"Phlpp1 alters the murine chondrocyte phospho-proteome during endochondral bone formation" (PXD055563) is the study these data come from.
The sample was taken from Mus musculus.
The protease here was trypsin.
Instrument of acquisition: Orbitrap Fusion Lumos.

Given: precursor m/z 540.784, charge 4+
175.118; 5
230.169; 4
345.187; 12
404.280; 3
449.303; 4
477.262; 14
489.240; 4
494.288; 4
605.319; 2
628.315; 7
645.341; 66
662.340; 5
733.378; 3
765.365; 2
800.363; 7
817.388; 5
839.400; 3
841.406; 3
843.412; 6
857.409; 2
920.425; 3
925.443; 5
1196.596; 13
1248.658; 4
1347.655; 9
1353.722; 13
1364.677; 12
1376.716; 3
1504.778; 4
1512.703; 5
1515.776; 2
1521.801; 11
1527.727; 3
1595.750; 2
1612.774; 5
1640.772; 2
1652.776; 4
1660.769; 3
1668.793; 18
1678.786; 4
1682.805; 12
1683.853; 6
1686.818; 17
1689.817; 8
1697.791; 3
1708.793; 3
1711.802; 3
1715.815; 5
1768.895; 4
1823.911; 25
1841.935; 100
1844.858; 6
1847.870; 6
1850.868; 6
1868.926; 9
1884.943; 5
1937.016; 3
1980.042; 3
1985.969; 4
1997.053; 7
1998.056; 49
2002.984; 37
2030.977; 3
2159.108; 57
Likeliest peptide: [TMTpro]-GDQGAK[TMTpro]GDSGRPGRR and a calcium ion in place of two protons (+37.947 Da), position not fixed by the fragments
Reliability: 0.40
Other candidates: -
Neutral mass: 2159.107 Da
What each peak is: 175.118 -> y1; 477.262 -> b2; 605.319 -> b3; 662.340 -> b4; 733.378 -> b5; 1683.853 -> y13